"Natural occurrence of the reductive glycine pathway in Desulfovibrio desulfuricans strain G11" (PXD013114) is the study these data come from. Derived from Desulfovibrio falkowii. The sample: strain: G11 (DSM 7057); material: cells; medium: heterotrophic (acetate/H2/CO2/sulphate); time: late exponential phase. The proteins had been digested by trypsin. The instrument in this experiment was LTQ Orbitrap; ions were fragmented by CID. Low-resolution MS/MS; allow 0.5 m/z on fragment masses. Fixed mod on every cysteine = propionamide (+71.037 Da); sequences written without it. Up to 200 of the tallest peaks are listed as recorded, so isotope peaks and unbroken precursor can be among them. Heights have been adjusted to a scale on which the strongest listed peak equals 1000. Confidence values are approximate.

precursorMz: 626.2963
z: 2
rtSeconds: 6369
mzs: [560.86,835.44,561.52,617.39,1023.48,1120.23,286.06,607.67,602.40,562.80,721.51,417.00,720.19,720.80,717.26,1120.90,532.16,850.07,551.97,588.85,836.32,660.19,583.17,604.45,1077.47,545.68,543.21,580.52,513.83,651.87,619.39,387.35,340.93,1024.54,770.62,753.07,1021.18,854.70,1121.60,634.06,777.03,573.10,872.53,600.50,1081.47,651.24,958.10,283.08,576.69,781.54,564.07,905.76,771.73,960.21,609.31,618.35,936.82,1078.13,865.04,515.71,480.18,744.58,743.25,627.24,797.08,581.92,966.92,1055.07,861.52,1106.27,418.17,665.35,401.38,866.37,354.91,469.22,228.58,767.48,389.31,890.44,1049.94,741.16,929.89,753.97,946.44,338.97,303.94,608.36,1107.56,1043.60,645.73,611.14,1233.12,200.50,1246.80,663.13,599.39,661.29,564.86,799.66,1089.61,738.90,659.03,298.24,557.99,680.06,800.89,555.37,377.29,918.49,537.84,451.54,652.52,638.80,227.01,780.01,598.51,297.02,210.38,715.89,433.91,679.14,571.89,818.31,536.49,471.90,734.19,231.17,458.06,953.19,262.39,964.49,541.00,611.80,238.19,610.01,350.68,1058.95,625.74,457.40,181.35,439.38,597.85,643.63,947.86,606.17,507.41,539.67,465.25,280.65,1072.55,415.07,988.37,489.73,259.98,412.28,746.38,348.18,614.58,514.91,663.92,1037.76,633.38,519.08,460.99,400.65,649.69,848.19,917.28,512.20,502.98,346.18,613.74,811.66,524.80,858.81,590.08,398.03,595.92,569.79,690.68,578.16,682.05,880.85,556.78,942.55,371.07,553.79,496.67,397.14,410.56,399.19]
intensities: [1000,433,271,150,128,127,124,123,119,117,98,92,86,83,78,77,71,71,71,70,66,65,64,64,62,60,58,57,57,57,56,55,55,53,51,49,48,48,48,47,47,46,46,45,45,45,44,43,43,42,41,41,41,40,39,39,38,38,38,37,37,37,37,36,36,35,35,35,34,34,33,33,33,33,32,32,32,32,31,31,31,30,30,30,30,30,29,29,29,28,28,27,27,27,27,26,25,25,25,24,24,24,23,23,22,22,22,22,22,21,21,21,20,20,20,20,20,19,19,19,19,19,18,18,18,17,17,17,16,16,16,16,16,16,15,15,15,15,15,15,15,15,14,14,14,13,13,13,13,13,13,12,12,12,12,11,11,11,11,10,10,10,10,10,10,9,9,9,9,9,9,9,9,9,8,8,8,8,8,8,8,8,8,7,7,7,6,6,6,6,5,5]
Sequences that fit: {"MPGMDGFEVLR": "99%"}
Mods: none | Chemical formula: C54H86N14O16S2 | Mass error: -0.6 ppm | Explained intensity: 32% | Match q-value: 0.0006 | Protein match: Response regulator (Defa_17200, A0ABQ0E978) | Residues: 58-68 | Protein's organism: Desulfovibrio falkowii | Observed mass: 1250.578 Da | Residues whose order the peaks leave open: G6-E8, V9-L10
Marked peaks:
| m/z | ion |
|---|---|
| 387.35 | y3+ +VLR |
| 720.19 | y6+ +GFE |
| 835.44 | y7+ +D |
| 1023.48 | y9+ +GM |
| 1120.23 | y10+ +P |
| 560.86 | y10++ |
| 286.06 | b3+ +MPG |
| 417.00 | b4+ +M |
| 532.16 | b5+ +D |
| 1077.47 | b10+ |
| 946.44 | b9-H2O+ |
| 617.39 | p-H2O++ |
| 836.32 | y7+ M+1 |
| 1024.54 | y9+ M+1 |